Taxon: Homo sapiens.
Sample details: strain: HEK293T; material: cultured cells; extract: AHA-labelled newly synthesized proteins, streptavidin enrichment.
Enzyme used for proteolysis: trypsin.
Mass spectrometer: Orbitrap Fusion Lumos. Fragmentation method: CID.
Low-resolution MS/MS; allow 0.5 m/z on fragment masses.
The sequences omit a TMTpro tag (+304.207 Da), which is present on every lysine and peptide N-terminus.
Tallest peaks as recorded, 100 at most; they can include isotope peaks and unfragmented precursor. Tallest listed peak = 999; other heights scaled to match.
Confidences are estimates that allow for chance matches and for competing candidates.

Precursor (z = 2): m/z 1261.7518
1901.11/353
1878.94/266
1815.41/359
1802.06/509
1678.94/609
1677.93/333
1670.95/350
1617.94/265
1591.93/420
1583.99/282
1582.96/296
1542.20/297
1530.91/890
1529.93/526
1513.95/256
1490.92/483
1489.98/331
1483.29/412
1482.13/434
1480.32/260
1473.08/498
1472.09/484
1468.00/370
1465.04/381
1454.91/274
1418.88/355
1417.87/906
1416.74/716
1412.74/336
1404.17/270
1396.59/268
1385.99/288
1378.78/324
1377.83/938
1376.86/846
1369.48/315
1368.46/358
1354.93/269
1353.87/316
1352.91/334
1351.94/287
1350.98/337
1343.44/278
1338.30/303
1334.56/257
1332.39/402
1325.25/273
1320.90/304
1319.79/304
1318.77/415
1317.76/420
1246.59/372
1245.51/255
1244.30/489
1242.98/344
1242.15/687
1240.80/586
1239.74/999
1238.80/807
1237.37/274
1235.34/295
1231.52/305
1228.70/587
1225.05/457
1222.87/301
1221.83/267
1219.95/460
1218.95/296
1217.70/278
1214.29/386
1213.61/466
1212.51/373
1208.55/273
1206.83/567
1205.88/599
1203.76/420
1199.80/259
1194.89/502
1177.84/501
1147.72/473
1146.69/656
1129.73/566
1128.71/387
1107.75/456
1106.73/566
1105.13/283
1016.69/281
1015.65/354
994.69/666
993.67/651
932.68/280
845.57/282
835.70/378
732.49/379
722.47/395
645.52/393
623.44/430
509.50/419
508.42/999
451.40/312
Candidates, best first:
1. INLSLSTLGNVISALVDGK: confident, 99%
Modifications: only the fixed ones
Calculated monoisotopic mass: 2521.4976 Da
Precursor mass error: -3.4 ppm
Share of listed intensity explained: 32%
Cleavages seen: 15 of 18
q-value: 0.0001
Protein: Kinesin-like protein KIF3A (KIF3A, Q9Y496)
Precursor neutral mass: 2521.489 Da
Order not shown by the fragments: I1-L3, S13-A14
Peak annotations: 451.40 = y1; 508.42 = y2; 509.50 = y2+i; 623.44 = y3; 645.52 = b3; 722.47 = y4; 732.49 = b4; 835.70 = y5; 845.57 = b5; 932.68 = b6; 993.67 = y7; 1015.65 = b7-H2O; 1106.73 = y8; 1107.75 = y8+i; 1128.71 = b8-H2O; 1129.73 = b8-NH3; 1146.69 = b8; 1147.72 = b8+i; 1203.76 = b9; 1205.88 = y9; 1206.83 = y9+i; 1317.76 = b10; 1318.77 = b10+i; 1319.79 = y10; 1320.90 = y10+i; 1376.86 = y11; 1489.98 = y12; 1529.93 = b12; 1677.93 = y14